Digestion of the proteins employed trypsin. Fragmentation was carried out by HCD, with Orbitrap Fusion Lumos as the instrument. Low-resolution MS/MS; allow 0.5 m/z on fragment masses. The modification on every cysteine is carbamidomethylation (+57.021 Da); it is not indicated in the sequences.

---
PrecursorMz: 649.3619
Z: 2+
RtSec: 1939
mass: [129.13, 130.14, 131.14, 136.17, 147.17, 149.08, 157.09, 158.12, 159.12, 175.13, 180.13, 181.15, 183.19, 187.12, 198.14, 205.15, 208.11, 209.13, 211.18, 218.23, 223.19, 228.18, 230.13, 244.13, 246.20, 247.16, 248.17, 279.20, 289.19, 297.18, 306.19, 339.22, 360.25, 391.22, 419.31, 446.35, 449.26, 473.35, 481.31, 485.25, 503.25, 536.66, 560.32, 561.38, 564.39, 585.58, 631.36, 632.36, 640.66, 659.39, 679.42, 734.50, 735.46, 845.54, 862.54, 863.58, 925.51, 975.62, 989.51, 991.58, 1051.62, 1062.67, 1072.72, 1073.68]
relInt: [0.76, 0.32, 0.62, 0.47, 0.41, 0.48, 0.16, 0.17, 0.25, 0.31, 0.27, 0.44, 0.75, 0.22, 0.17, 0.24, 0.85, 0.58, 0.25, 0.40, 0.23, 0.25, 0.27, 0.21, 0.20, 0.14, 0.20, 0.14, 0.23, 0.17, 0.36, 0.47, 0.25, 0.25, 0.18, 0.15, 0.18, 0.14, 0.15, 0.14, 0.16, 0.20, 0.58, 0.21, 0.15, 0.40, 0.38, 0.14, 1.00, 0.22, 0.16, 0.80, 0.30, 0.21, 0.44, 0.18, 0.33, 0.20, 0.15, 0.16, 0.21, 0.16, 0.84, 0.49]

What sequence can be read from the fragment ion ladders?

Precursor m/z 649.3619, charge 2+, neutral mass 1296.709 Da.

y series, reading in from the C-terminus, initial value water plus a proton (19.018):
y1 147.17: +128.15 = K/Q
y2 218.23: +71.06 = A
y3 289.19: +70.96 = A
y4 360.25: +71.06 = A
y5 473.35: +113.10 = L/I
y6 560.32: +86.97 = S
y8 734.50: +174.18 = a mass that would fit S + S
y9 862.54: +128.04 = K/Q
y10 975.62: +113.08 = L/I
y11 1072.72: +97.10 = P
Interval from the last y ion to the full peptide (MH+): 225.00 = a gap consistent with K/Q + P

Sequence with mass gaps: (225.00 Da)PL(K/Q)(174.18 Da)SLAAA(K/Q). Each L may be isoleucine.

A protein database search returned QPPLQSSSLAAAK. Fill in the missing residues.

225.00 = QP (calculated 225.111)
174.18 = SS (calculated 174.064)
Calculated mass 1296.704 Da; observed 1296.709 Da.

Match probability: 99%
Assignments: 640.66 (p-H2O^2) | 208.11 (b2-H2O) | 1072.72 (y11) | 734.50 (y8) | 129.13 (y1-H2O) | 560.32 (y6) | 1073.68 (y11 isotope) | 862.54 (y9) | 147.17 (y1) | 218.23 (y2) | 585.58 (y12^2) | 306.19 (b3-NH3) | 735.46 (y8 isotope) | 360.25 (y4) | 289.19 (y3) | 845.54 (y9-NH3) | 561.38 (y6 isotope) | 975.62 (y10) | 419.31 (b4-NH3) | 863.58 (y9 isotope) | 198.14 (a2) | 991.58 (b10-H2O) | 1062.67 (b11-H2O) | 564.39 (b5) | 473.35 (y5)